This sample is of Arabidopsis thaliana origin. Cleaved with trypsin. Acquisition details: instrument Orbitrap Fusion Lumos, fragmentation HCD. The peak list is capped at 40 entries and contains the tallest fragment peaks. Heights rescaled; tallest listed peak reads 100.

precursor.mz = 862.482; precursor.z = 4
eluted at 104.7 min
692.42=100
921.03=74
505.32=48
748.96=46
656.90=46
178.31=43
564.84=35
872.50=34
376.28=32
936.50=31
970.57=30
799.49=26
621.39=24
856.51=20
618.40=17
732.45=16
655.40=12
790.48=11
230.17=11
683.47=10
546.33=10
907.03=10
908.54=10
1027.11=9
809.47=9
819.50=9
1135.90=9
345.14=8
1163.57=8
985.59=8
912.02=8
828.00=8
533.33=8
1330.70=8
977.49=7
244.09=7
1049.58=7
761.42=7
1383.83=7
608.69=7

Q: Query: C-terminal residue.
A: K = lysine.

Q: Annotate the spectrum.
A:
* 230.17 = intact tag
* 244.09 = int QD
* 345.14 = int TGGE
* 376.28 = y1+
* 505.32 = y2+
* 564.84 = b6++
* 618.40 = y3+
* 621.39 = b7++
* 656.90 = b8++
* 692.42 = b9++
* 732.45 = y4+
* 748.96 = b10++
* 790.48 = b11-H2O++
* 799.49 = b11++
* 828.00 = b12++
* 856.51 = b13++
* 872.50 = y6-CH4SO+
* 912.02 = b14-H2O++
* 921.03 = b14++
* 936.50 = y6+
* 970.57 = b15++
* 985.59 = y7-CH4SO+
* 1027.11 = b16++
* 1049.58 = y7+
* 1330.70 = y10-CH4SO+
* 1383.83 = b9+

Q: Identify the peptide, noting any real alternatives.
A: [TMT6plex]-K[TMT6plex]ANLQDLAALTGGEVITDELGM[Oxidation]NLEK[TMT6plex]
How sure: confident, 99%
Not ruled out: nothing close

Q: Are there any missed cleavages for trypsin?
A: Number missed: 1, directly after K1.

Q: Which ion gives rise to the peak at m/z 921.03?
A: The peak at m/z 921.03 comes from b14++, that is, the first 14 residues (KANLQDLAALTGGE), charge 2+.

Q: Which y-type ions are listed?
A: y1, y2, y3, y4, y6 and y7.